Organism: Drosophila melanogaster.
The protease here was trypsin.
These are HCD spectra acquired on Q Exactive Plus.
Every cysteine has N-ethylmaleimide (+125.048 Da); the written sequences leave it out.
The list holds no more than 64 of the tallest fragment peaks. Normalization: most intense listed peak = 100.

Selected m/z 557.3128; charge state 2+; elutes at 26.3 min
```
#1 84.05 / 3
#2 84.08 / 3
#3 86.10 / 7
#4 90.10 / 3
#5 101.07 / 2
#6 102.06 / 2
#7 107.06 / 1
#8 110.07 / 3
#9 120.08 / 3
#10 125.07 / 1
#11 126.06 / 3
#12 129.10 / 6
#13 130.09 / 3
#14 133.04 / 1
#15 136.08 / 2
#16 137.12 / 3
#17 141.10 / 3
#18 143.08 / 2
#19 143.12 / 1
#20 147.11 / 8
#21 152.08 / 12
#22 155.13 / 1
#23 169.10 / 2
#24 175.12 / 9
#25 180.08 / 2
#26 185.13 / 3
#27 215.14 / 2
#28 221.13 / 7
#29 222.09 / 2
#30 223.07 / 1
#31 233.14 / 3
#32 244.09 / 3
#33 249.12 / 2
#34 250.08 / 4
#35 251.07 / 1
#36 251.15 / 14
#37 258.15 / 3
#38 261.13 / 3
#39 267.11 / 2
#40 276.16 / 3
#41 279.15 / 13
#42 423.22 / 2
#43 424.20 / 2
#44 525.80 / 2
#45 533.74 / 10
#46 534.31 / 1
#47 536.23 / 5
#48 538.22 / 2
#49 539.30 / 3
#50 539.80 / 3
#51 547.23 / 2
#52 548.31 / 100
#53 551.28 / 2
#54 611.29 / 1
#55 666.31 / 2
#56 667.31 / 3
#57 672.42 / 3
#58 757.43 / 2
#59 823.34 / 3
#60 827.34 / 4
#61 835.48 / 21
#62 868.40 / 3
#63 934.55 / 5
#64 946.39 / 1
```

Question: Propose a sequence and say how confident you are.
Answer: (ac)-HVYGQALKR (fairly confident)

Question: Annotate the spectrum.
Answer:
| m/z | ion |
|---|---|
| 84.05 | Imm-Q-NH3 |
| 84.08 | Imm-K-NH3 |
| 86.10 | Imm-L/I |
| 101.07 | Imm-Q |
| 110.07 | Imm-H |
| 136.08 | Imm-Y |
| 152.08 | a1 |
| 175.12 | y1 |
| 180.08 | b1 |
| 185.13 | internal-AL |
| 251.15 | a2 |
| 261.13 | b2-H2O |
| 279.15 | b2 |
| 424.20 | b3-H2O |
| 548.31 | precursor-H2O++ |
| 672.42 | y6 |
| 835.48 | y7 |
| 934.55 | y8 |